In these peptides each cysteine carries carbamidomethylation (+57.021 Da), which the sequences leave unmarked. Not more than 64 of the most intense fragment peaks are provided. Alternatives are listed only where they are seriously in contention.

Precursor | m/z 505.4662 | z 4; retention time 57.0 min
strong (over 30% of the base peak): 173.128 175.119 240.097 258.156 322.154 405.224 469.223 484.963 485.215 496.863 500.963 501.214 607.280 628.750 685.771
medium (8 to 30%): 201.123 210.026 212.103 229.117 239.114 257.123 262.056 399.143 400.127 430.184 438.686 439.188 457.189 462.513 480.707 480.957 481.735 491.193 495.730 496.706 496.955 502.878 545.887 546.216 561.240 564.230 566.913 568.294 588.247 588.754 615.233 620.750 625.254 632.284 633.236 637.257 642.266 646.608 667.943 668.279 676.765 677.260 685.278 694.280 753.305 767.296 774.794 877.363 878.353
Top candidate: QQCFSKDIVENYFM[+15.9949]R plus a calcium ion in place of two protons (+37.947 Da), site not determined [strong, 90%]
Measured neutral mass: 2017.836 Da
Peak identities: 175.12 (y1); 322.15 (y2); 469.22 (y3); 632.28 (y4); 620.75 (y9++); 588.25 (y13+++); 257.12 (b2); 564.23 (b4); 637.26 (b10++); 694.28 (b11++); 258.16 (y2-CH4SO); 405.22 (y3-CH4SO); 588.75 (y9-CH4SO++); 239.11 (b2-H2O); 240.10 (b2-NH3); 399.14 (b3-H2O); 400.13 (b3-NH3); 546.22 (b4-H2O); 633.24 (b5-H2O); 438.69 (b7-H2O++); 628.75 (b10-NH3++); 685.28 (b11-H2O++); 685.77 (b11-NH3++); 767.30 (b12-NH3++); 500.96 (parent-H2O++++); 501.21 (parent-NH3++++); 201.12 (internal DI-CO); 229.12 (internal DI)

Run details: Species of origin: Homo sapiens. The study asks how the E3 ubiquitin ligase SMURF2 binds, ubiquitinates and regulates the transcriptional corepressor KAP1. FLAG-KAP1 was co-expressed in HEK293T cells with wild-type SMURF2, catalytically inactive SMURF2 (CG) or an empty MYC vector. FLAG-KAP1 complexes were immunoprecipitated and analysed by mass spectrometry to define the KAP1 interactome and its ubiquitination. Sample conditions: strain: HEK293T; material: cells; genotype: FLAG-KAP1 overexpression. Digestion protease: trypsin. Instrument used: Q Exactive. Fragmentation used: HCD.